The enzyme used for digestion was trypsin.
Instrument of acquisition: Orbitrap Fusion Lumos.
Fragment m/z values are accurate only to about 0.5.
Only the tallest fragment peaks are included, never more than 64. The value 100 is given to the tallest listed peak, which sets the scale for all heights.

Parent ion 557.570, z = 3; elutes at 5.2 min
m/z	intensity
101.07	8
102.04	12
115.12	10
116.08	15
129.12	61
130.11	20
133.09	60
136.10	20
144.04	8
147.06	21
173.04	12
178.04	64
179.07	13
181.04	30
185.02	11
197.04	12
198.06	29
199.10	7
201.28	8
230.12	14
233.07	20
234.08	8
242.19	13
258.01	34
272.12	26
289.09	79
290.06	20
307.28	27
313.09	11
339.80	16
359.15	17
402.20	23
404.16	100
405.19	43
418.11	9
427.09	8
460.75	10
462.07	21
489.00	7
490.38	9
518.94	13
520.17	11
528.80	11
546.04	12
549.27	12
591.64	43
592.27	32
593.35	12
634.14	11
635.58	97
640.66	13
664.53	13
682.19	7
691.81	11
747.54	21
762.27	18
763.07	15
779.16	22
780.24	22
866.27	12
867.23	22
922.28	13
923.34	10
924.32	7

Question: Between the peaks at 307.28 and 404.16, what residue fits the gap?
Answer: The step is 96.88; proline (P) has residue mass 97.05 and matches it.

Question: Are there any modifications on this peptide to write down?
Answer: Yes, the following: carbamidomethylation on C1, carbamidomethylation on C7 and carbamidomethylation on C12.

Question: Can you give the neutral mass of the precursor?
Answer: Neutral mass = 3 × (m/z − 1.00728) = 1669.688 Da.

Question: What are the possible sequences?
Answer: C(cam)QLSPYC(cam)KDDPC(cam)K
Estimated confidence: 99%
Alternatives: n/a

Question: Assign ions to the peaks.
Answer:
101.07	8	?
102.04	12	?
115.12	10	?
116.08	15	?
129.12	61	y1-H2O
130.11	20	?
133.09	60	a1
136.10	20	immonium Y
144.04	8	?
147.06	21	y1
173.04	12	?
178.04	64	?
179.07	13	?
181.04	30	?
185.02	11	?
197.04	12	?
198.06	29	?
199.10	7	?
201.28	8	?
230.12	14	?
233.07	20	?
234.08	8	?
242.19	13	?
258.01	34	?
272.12	26	?
289.09	79	b2
290.06	20	?
307.28	27	y2
313.09	11	?
339.80	16	?
359.15	17	?
402.20	23	b3
404.16	100	y3
405.19	43	?
418.11	9	?
427.09	8	?
460.75	10	?
462.07	21	?
489.00	7	?
490.38	9	?
518.94	13	?
520.17	11	?
528.80	11	?
546.04	12	?
549.27	12	?
591.64	43	y9^2+
592.27	32	?
593.35	12	?
634.14	11	y5 or b10^2+
635.58	97	y10^2+
640.66	13	?
664.53	13	?
682.19	7	?
691.81	11	y11^2+
747.54	21	?
762.27	18	y6
763.07	15	?
779.16	22	?
780.24	22	?
866.27	12	?
867.23	22	?
922.28	13	y7
923.34	10	?
924.32	7	?

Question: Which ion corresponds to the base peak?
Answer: You are looking at y3 at m/z 404.16, which corresponds to the last 3 residues (PCK), charge 1+.